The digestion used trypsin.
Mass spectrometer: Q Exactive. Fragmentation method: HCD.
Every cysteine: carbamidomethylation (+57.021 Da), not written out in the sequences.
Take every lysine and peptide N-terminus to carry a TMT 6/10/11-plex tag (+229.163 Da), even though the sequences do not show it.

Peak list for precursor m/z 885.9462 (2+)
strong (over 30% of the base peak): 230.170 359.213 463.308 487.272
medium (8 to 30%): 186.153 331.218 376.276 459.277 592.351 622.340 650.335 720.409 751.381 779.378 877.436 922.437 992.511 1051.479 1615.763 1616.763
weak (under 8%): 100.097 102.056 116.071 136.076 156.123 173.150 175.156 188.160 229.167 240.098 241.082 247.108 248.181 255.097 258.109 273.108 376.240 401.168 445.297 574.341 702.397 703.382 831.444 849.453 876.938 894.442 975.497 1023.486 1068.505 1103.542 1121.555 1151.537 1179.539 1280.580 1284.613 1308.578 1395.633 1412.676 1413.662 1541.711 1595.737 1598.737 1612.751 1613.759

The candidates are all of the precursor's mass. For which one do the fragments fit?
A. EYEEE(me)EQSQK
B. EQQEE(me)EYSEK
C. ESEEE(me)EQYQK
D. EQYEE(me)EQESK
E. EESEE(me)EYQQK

D
The b and y ions that match come to 4 for A, 8 for B, 4 for C, 17 for D and 4 for E.

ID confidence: 90%
Identified fragments:
m/z 376.28: y1
m/z 463.31: y2
m/z 592.35: y3
m/z 720.41: y4
m/z 849.45: y5
m/z 992.51: y6
m/z 1121.56: y7
m/z 1284.61: y8
m/z 1412.68: y9
m/z 359.21: b1
m/z 487.27: b2
m/z 650.34: b3
m/z 779.38: b4
m/z 922.44: b5
m/z 1051.48: b6
m/z 1179.54: b7
m/z 1308.58: b8
m/z 445.30: y2-H2O
m/z 574.34: y3-H2O
m/z 702.40: y4-H2O
m/z 703.38: y4-NH3
m/z 831.44: y5-H2O
m/z 1103.54: y7-H2O
m/z 331.22: a1
m/z 459.28: a2
m/z 622.34: a3
m/z 751.38: a4
m/z 894.44: a5
m/z 1023.49: a6
m/z 1151.54: a7
m/z 1280.58: a8
m/z 876.94: precursor-H2O 2+
m/z 877.44: precursor-NH3 2+
m/z 240.10: internal EQ-H2O
m/z 255.10: internal EE(me)-H2O
m/z 258.11: internal EQ
m/z 273.11: internal EE(me)
m/z 401.17: internal E(me)EQ
m/z 102.06: E immonium
m/z 136.08: Y immonium
m/z 230.17: intact tag